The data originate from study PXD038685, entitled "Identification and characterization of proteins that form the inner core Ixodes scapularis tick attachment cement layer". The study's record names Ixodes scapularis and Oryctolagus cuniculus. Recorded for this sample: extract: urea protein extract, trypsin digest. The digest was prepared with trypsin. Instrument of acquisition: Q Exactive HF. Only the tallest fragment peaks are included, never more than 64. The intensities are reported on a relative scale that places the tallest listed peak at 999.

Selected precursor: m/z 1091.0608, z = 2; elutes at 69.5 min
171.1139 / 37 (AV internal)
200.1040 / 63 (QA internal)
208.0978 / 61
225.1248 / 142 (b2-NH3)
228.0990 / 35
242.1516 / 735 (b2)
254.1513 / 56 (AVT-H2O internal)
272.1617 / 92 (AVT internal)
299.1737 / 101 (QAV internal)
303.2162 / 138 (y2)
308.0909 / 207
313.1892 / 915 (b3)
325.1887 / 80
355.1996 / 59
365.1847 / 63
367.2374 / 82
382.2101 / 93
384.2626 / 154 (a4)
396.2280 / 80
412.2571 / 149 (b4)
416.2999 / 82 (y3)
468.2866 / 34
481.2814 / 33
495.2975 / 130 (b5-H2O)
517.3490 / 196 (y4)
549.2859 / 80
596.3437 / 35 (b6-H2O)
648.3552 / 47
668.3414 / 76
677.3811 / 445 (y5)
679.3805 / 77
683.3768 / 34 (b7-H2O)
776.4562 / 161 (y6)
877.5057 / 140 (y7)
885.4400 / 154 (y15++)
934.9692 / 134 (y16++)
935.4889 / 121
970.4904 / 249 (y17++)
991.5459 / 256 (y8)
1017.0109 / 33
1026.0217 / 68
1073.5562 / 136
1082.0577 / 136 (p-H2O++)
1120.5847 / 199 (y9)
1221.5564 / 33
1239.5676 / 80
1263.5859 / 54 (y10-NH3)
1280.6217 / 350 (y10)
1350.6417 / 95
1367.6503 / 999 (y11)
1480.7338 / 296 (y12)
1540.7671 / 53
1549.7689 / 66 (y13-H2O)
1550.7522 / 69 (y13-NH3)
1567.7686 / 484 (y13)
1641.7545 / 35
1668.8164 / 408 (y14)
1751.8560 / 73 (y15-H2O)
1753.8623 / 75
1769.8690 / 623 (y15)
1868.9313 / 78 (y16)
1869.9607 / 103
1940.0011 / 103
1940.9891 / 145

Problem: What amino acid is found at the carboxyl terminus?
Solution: K (lysine).

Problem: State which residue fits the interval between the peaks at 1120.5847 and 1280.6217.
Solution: Gap 160.0370: cysteine (C) with carbamidomethylation, residue mass 160.0306.

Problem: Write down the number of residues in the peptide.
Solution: The peptide has 19 residues.

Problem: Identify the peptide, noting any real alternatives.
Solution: LQAVTTSLSC(cam)ENTVC(cam)TLRK
Certainty: 0.99

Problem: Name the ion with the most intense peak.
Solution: m/z: 1367.6503 | Ion: y11 | Description: the last 11 residues (SCENTVCTLRK), charge 1+